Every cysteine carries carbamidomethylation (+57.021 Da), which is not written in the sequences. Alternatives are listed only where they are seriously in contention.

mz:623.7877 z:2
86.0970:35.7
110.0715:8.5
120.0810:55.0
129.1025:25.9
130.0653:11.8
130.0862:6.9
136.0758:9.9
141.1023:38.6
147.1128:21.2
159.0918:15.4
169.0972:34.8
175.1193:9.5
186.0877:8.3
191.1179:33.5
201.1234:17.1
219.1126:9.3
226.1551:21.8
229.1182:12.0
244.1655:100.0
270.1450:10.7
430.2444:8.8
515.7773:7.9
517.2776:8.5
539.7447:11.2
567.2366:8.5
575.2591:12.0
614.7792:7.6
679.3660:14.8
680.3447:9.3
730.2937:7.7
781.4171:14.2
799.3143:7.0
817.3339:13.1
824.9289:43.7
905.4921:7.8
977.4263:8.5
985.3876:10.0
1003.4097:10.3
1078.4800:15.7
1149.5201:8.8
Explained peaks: 147.1128 (y1 +K) | 244.1655 (y2 +P) | 430.2444 (y3 +W) | 517.2776 (y4 +S) | 680.3447 (y5 +Y) | 977.4263 (y7 +CH) | 1078.4800 (y8 +T) | 539.7447 (y8(2+)) | 1149.5201 (y9 +A) | 575.2591 (y9(2+)) | 169.0972 (b2 +PA) | 270.1450 (b3 +T) | 567.2366 (b5 +CH) | 730.2937 (b6 +Y) | 817.3339 (b7 +S) | 1003.4097 (b8 +W) | 129.1025 (y1-H2O) | 130.0862 (y1-NH3) | 226.1551 (y2-H2O) | 799.3143 (b7-H2O) | 985.3876 (b8-H2O) | 141.1023 (a2) | 614.7792 (parent-H2O(2+)) | 110.0715 (imm H) | 136.0758 (imm Y) | 159.0918 (imm W)
Call: PATCHYSWPK
Probability correct: 99%
Mods: only the fixed ones; Molecular formula: C57H79N15O15S; Mass error: +0.6 ppm; Intensity explained: 61%; Backbone bonds with an ion: 8 of 9; Measured neutral mass: 1245.561 Da; Peptide ends: one end was not made by the enzyme; Order not shown by the fragments: C4-H5

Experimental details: The digest was prepared with trypsin. MS/MS on Q Exactive HF-X, fragmentation by HCD.